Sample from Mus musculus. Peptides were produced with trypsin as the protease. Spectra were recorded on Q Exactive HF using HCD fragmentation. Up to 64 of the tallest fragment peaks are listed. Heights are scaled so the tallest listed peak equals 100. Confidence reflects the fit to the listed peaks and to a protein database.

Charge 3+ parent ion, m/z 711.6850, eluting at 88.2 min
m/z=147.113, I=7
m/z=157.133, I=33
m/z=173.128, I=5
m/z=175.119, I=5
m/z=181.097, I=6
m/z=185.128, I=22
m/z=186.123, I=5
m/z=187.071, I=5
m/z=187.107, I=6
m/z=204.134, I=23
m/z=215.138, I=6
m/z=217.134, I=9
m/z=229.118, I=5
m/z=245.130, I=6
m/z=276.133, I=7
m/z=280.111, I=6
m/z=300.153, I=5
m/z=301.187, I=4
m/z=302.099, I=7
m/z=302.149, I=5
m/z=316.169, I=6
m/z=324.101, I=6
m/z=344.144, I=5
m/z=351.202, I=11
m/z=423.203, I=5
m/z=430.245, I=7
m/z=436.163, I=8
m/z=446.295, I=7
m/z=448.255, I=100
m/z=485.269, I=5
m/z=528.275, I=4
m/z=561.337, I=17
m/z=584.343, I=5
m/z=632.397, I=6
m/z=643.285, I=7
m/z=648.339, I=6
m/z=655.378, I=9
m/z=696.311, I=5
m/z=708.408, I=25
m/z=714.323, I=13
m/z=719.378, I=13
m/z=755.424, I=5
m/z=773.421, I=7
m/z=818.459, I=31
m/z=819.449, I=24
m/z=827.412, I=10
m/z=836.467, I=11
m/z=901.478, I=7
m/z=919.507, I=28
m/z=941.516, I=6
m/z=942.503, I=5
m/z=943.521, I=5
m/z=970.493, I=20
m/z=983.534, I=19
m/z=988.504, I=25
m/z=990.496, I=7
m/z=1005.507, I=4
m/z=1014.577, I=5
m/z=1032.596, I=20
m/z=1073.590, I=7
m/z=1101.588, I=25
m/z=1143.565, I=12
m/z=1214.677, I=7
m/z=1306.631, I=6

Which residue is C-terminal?
Lysine, K.

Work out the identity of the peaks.
147.113 y1 | 204.134 y2 | 351.202 y3 | 448.255 y4 | 561.337 y5 | 708.408 y6 | 836.467 y7 | 983.534 y8 | 1143.565 y9 | 1306.631 y10 | 185.128 b2 | 714.323 b7 | 827.412 b8 | 186.123 y2-H2O | 187.107 y2-NH3 | 430.245 y4-H2O | 157.133 a2 | 187.071 AD internal | 217.134 PF-CO internal | 229.118 VE internal | 245.130 PF internal | 276.133 FQ internal | 300.153 LAD internal | 302.099 ADD internal | 302.149 PFG internal | 324.101 YC(+57.02) internal | 344.144 DVE internal | 423.203 FQF internal | 436.163 C(+57.02)FQ internal

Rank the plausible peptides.
ALADDVELYC(+57.02)FQFLPFGK (0.99)
Probably mixed in: STTLRVDQSILTGESVSVIK [z=3] - 446.295 y4 | 632.397 y6 | 818.459 y8 | 901.478 b8 | 919.507 y9 | 988.504 b9 | 1032.596 y10 | 1101.588 b10 | 1214.677 b11